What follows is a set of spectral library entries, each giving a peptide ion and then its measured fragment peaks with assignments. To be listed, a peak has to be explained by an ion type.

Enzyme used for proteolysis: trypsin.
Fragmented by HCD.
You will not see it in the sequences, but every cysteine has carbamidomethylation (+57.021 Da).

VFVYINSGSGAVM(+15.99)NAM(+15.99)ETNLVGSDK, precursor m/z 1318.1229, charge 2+
- 120.081;749 = Imm-F
- 129.102;558 = y(1)-H2O
- 136.076;1022 = Imm-Y
- 147.113;916 = y(1)
- 202.082;451 = internal-NS
- 219.149;2281 = a(2)
- 228.134;388 = internal-IN
- 235.144;975 = internal-VY-CO
- 244.129;380 = y(2)-H2O
- 247.144;8032 = b(2)
- 249.160;885 = internal-YI-CO
- 262.140;1366 = y(2)
- 263.139;1304 = internal-VY
- 277.155;981 = internal-YI
- 346.213;7964 = b(3)
- 349.172;1266 = y(3)
- 376.223;1333 = internal-VYI
- 388.182;1117 = y(4)-H2O
- 391.197;950 = internal-YIN
- 406.193;10000 = y(4)
- 410.207;2329 = internal-FVY
- 481.281;1844 = a(4)
- 490.265;403 = internal-VYIN
- 505.262;4087 = y(5)
- 509.276;2639 = b(4)
- 523.292;1477 = internal-FVYI
- 594.364;721 = a(5)
- 618.346;1770 = y(6)
- 622.360;858 = b(5)
- 732.389;2117 = y(7)
- 823.431;375 = b(7)
- 833.439;1932 = y(8)
- 962.481;1514 = y(9)
- 1045.514;941 = y(10)-CH4SO
- 1095.542;345 = b(11)
- 1109.514;1089 = y(10)
- 1116.556;504 = y(11)-CH4SO
- 1180.553;819 = y(11)
- 1230.600;824 = y(12)-CH4SO
- 1294.594;1155 = y(12)
- 1377.632;1619 = y(13)-CH4SO
- 1441.630;1206 = y(13)
- 1476.699;844 = y(14)-CH4SO
- 1540.703;825 = y(14)
- 1547.735;433 = y(15)-CH4SO
- 1604.756;777 = y(16)-CH4SO
- 1668.759;639 = y(16)
- 1691.785;415 = y(17)-CH4SO
- 1748.816;547 = y(18)-CH4SO
- 1949.875;400 = y(20)-CH4SO
- 2013.880;401 = y(20)
Confidence: 0.99

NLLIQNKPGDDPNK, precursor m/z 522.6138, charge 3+
- 101.071;663 = Imm-Q
- 129.103;4116 = y(1)-H2O
- 130.086;569 = y(1)-NH3
- 147.113;1503 = y(1)
- 184.108;395 = internal-PN-CO
- 199.181;2607 = internal-LL-CO
- 200.140;10000 = a(2)
- 212.103;1453 = internal-PN
- 227.176;877 = internal-LL
- 228.135;2471 = b(2)
- 242.150;790 = internal-IQ
- 243.109;640 = internal-QN
- 243.145;1263 = y(2)-H2O
- 244.129;533 = y(2)-NH3
- 261.156;1243 = y(2)
- 340.198;416 = y(3)-H2O
- 341.183;1034 = y(3)-NH3
- 341.218;1765 = b(3)
- 355.234;450 = internal-LIQ
- 356.193;411 = internal-IQN
- 358.209;6870 = y(3)
- 371.204;453 = internal-QNK
- 385.135;2091 = internal-PGDD
- 473.236;607 = y(4)
- 547.767;467 = y(10)-H2O^2
- 548.262;637 = y(10)-NH3^2
- 627.272;529 = y(6)-H2O
- 645.284;458 = y(6)
- 724.327;568 = y(7)-H2O
- 725.316;406 = y(7)-NH3
- 742.337;5415 = y(7)
- 870.436;591 = y(8)
- 984.473;1093 = y(9)
- 1095.504;535 = y(10)-NH3
Confidence: 0.99

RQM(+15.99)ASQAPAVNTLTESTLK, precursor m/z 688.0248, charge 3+
- 101.071;1161 = Imm-Q
- 129.103;1537 = y(1)-H2O
- 130.087;906 = y(1)-NH3
- 141.103;2220 = internal-AP-CO
- 147.113;2023 = y(1)
- 169.097;5391 = internal-AP
- 198.088;1096 = internal-SQ-H2O
- 214.119;967 = internal-VN
- 216.098;1664 = internal-SQ
- 216.605;889 = b(3)^2
- 260.197;1168 = y(2)
- 268.166;1367 = internal-PAV
- 350.663;819 = b(6)-H2O^2
- 382.208;1183 = internal-PAVN
- 395.189;1969 = b(7)^2
- 432.203;1060 = b(3)
- 448.277;1437 = y(4)
- 503.238;1477 = b(4)
- 572.260;944 = b(5)-H2O
- 577.320;1124 = y(5)
- 590.271;1128 = b(5)
- 654.330;1185 = b(6)-CH4SO
- 678.366;4153 = y(6)
- 718.330;5059 = b(6)
- 725.370;2810 = b(7)-CH4SO
- 761.372;3176 = a(7)
- 789.367;10000 = b(7)
- 791.450;3018 = y(7)
- 892.499;2131 = y(8)
- 957.455;3032 = b(9)
- 988.528;1360 = y(9)-H2O
- 989.526;1365 = y(9)-H2O iso1
- 1006.542;4858 = y(9)
- 1056.524;1027 = b(10)
- 1088.591;818 = y(10)-NH3
- 1105.610;2118 = y(10)
- 1176.642;836 = y(11)
- 1273.702;2216 = y(12)
Confidence: 0.99

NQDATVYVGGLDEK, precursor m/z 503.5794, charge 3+
- 129.103;2463 = y(1)-H2O
- 130.087;734 = y(1)-NH3
- 136.076;10000 = Imm-Y
- 143.118;805 = internal-GL-CO
- 147.113;1614 = y(1)
- 171.113;565 = internal-GL
- 173.129;405 = internal-TV-CO
- 201.124;522 = internal-TV
- 226.083;820 = b(2)-NH3
- 228.135;505 = internal-GGL
- 229.118;412 = internal-LD
- 243.109;1628 = b(2)
- 245.077;634 = internal-DE
- 258.145;2437 = y(2)-H2O
- 276.156;2485 = y(2)
- 341.109;449 = b(3)-NH3
- 343.162;850 = internal-GGLD
- 358.136;1069 = b(3)
- 391.183;1361 = y(3)
- 429.173;576 = b(4)
- 512.210;1521 = b(5)-H2O
- 530.221;525 = b(5)
- 561.289;1219 = y(5)
- 611.280;1482 = b(6)-H2O
- 618.310;7949 = y(6)
- 629.288;470 = b(6)
- 717.379;2172 = y(7)
- 880.443;851 = y(8)
Confidence: 0.99